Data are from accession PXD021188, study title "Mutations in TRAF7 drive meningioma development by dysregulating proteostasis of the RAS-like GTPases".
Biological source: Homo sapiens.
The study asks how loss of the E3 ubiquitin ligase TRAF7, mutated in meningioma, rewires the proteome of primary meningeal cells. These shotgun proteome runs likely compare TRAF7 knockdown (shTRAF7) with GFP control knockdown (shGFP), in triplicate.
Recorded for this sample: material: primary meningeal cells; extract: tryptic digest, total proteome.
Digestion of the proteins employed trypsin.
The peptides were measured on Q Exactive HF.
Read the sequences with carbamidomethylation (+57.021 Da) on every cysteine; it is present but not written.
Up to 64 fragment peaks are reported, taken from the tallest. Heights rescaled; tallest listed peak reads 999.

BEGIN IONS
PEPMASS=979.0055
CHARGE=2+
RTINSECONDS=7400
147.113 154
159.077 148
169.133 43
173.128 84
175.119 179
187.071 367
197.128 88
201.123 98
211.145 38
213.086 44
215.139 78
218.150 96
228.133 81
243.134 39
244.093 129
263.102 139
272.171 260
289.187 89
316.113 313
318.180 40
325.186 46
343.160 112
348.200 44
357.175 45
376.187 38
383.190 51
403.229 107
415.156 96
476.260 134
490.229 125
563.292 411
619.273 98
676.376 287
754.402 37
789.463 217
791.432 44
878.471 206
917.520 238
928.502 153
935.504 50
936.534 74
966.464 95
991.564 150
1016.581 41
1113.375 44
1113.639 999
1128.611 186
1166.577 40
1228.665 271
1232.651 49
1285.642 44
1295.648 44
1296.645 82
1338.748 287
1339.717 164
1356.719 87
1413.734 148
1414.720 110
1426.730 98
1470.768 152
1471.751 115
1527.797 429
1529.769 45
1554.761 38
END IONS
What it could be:
* FDLNEPLHLSFLQNAAK (confidence 90%)
Mods: none
Monoisotopic mass: 1956.0105 Da
Share of listed intensity explained: 26%
Bonds covered: 13 of 16
Taxon: Homo sapiens
Neutral mass: 1955.996 Da
Stretches of unproven order: F1-D2, P6-L7, F11-L12
Peaks accounted for:
| m/z | ion |
|---|---|
| 147.113 | y1 |
| 218.150 | y2 |
| 289.187 | y3 |
| 403.229 | y4 |
| 791.432 | y7 |
| 878.471 | y8 |
| 991.564 | y9 |
| 1128.611 | y10 |
| 1338.748 | y12 |
| 263.102 | b2 |
| 376.187 | b3 |
| 490.229 | b4 |
| 619.273 | b5 |
| 966.464 | b8 |
| 1166.577 | b10 |
| 1426.730 | b12 |
| 201.123 | y2-NH3 |
| 1295.648 | b11-H2O |
| 343.160 | int(DLN) |
| 348.200 | int(PLH) |
| 357.175 | int(LNE) |
Likely co-fragmented peptide: GEELGGGQDPVQLLSGFPR, 2+, precursor 978.49. Ions: y1 175.119, b2 187.071, y2 272.171, b3 316.113, y4 476.260, y5 563.292, y6 676.376, y7 789.463, y8 917.520, y9 1016.581, y10 1113.639, y11 1228.665, y12 1356.719, y14 1470.768, y15 1527.797